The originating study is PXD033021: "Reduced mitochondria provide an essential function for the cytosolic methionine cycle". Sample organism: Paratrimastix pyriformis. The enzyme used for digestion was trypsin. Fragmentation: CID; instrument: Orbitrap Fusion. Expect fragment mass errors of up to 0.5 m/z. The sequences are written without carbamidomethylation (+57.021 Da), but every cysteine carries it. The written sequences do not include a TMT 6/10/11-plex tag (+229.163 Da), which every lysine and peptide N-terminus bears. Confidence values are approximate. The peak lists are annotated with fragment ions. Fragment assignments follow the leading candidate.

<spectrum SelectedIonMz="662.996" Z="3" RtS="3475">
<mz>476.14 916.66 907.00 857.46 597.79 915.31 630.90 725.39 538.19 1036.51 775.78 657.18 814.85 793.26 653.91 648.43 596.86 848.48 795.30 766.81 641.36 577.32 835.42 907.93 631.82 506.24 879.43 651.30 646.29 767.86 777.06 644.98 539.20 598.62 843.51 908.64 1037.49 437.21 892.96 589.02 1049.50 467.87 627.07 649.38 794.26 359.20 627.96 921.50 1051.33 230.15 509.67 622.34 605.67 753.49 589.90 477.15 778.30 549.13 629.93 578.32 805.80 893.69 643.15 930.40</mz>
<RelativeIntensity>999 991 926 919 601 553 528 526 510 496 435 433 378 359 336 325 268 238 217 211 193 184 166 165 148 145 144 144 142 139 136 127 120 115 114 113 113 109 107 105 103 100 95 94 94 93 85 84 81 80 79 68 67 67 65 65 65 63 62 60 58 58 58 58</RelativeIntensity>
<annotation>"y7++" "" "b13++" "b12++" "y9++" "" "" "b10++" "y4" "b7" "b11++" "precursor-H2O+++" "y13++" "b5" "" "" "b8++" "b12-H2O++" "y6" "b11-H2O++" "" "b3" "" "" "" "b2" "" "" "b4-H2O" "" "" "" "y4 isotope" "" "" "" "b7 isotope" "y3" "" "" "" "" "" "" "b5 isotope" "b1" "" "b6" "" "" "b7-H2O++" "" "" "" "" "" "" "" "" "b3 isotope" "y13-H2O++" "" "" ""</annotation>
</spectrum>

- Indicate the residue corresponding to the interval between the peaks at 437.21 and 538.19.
  The spacing comes out at 100.98. That corresponds to threonine (T), residue mass 101.05.

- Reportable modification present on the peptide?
  No, none to report.

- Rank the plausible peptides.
  EFASEQDRQETYVR
Probability: 0.99
Alternative assignments: nothing close

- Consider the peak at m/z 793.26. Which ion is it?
  m/z 793.26 is labelled b5, which refers to the first 5 residues (EFASE), charge 1+.

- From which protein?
  HECT E3 ubiquitin ligase (PAPYR_11101, A0ABQ8U8Q8), residues 3016 to 3029.